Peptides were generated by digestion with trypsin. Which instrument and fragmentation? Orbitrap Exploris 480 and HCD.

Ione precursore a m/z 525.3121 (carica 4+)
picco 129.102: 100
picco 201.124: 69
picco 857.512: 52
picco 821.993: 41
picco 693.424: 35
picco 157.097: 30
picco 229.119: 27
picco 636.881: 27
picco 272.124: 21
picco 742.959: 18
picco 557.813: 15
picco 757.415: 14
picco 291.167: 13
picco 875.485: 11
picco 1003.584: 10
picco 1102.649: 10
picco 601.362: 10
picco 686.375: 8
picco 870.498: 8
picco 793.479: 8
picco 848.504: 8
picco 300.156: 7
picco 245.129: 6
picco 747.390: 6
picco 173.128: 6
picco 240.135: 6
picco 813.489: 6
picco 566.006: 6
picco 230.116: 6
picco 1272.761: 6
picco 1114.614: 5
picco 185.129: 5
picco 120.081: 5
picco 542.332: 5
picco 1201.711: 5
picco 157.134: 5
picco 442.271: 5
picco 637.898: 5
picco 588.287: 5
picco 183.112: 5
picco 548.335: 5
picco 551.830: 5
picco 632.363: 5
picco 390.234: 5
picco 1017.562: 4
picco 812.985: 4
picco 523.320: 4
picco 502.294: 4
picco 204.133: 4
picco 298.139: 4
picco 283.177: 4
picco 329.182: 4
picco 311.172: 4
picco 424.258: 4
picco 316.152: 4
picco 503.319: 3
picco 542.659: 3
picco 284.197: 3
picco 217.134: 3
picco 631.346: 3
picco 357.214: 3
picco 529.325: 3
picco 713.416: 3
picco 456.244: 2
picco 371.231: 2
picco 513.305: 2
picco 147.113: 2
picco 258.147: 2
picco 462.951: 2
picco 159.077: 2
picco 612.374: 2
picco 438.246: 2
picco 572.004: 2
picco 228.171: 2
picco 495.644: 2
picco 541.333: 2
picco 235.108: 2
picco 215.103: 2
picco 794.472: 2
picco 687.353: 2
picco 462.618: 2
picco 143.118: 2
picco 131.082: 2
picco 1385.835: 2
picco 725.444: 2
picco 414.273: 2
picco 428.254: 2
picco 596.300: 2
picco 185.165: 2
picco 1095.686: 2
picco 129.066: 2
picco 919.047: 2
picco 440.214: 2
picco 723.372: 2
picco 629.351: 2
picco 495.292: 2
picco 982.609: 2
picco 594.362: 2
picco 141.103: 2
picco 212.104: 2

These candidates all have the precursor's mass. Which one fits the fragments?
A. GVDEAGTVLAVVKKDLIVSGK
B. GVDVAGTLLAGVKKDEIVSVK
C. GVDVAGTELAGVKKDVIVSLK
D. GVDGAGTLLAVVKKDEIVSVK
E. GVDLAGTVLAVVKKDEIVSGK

GVDLAGTVLAVVKKDEIVSGK, labeled E. Matched b and y ions: 8 for A, 11 for B, 3 for C, 4 for D and 32 for E.

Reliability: very high
Fragment annotation: 129.066 int. AG, 129.102 a2, 131.082 int. GT-28, 147.113 y1, 157.097 b2, 157.134 int. LA-28, 159.077 int. GT, 185.129 int. LA, 204.133 y2, 215.103 int. VD, 228.171 int. VK, 229.119 int. DL, 240.135 int. GTV-18, 258.147 int. GTV, 272.124 b3, 284.197 int. VLA, 291.167 y3, 300.156 int. DLA, 329.182 int. AGTV, 357.214 int. IVSG, 371.231 int. GTVL, 390.234 y4, 428.254 a5, 438.246 y8(2+), 456.244 b5, 462.618 y13(3+), 462.951 y13(3+) M+1, 495.644 y14(3+), 502.294 y9(2+), 503.319 y5, 529.325 y15(3+), 548.335 y16(3+), 551.830 y10(2+), 572.004 y17(3+), 596.300 b7-18, 601.362 y11(2+), 612.374 b13(2+), 632.363 y6, 636.881 y12(2+), 693.424 y13(2+), 742.959 y14(2+), 747.390 y7, 793.479 y15(2+), 812.985 y16-18(2+), 813.489 y16-18(2+) M+1, 821.993 y16(2+), 848.504 y17-18(2+), 857.512 y17(2+), 875.485 y8, 1003.584 y9, 1102.649 y10, 1201.711 y11, 1272.761 y12, 1385.835 y13
Likely also present: LSDFPFIAGFHVAR, charge 3, m/z 526.28; its peaks: 201.124 b2, 316.152 b3, 629.351 y5, 686.375 y6, 757.415 y7, 870.498 y8, 1017.562 y9, 1114.614 y10